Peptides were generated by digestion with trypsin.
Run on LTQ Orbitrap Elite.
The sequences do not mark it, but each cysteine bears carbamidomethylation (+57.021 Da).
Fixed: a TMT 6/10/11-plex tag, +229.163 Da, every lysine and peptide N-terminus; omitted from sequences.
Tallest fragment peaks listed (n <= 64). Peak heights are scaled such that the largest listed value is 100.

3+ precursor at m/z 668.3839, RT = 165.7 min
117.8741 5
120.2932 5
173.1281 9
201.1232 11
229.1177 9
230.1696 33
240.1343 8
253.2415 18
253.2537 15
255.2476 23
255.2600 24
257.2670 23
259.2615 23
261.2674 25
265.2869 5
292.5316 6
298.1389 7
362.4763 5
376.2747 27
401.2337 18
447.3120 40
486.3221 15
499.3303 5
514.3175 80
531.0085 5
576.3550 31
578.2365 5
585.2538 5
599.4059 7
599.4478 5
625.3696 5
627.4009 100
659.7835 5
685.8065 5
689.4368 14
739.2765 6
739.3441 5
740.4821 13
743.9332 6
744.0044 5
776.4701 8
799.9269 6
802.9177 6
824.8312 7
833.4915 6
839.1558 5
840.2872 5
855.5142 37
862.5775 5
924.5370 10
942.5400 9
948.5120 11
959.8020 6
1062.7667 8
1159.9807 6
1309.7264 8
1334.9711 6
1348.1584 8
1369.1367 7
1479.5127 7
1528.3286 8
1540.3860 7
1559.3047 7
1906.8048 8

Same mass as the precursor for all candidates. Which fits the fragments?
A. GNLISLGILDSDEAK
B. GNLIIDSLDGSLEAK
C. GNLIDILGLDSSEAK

B: GNLIIDSLDGSLEAK. Match counts for b and y ions: 6 for A, 13 for B and 7 for C.

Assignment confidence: 99%
Ion assignments:
| m/z | ion |
|---|---|
| 173.1281 | SL-CO internal |
| 201.1232 | SL internal |
| 229.1177 | ID internal |
| 230.1696 | whole tag |
| 376.2747 | y1 |
| 401.2337 | b2 |
| 447.3120 | y2 |
| 486.3221 | a3 |
| 514.3175 | b3 |
| 576.3550 | y3 |
| 599.4059 | a4 |
| 627.4009 | b4 |
| 689.4368 | y4 |
| 740.4821 | b5 |
| 776.4701 | y5 |
| 833.4915 | y6 |
| 855.5142 | b6 |
| 924.5370 | b7-H2O |
| 942.5400 | b7 |
| 948.5120 | y7 |